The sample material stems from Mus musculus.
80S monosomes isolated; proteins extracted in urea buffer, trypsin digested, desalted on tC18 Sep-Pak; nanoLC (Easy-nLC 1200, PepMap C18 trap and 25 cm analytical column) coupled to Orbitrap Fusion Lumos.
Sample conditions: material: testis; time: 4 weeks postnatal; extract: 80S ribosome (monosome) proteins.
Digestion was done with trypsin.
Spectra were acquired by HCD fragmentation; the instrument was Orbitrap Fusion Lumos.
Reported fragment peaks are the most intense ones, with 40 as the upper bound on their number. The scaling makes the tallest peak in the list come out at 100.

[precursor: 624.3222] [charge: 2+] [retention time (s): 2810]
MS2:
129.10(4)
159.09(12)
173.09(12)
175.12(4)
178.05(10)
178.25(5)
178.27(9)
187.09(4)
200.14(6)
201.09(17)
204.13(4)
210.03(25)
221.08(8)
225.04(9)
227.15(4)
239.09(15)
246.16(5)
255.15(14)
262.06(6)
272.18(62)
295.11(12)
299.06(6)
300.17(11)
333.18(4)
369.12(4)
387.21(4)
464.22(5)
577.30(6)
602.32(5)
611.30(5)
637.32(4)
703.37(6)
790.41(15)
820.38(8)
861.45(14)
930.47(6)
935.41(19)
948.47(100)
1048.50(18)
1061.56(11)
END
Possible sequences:
1. WISASTINEAR, 0.99
Modified residues: none; Calculated monoisotopic mass: 1246.6306 Da; Precursor mass error: -0.6 ppm; Bond coverage: 8 of 10; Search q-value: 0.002; Source protein: Programmed cell death protein 4 (Pdcd4, Q61823); Protein positions: 44-54; Protein's organism: Mus musculus; Neutral mass: 1246.630 Da
Assignments:
175.12: y1
246.16: y2
602.32: y5
703.37: y6
790.41: y7
861.45: y8
948.47: y9
1061.56: y10
300.17: b2
387.21: b3
930.47: y9-18
272.18: a2
173.09: int. EA-28
201.09: int. EA
159.09: imm(W)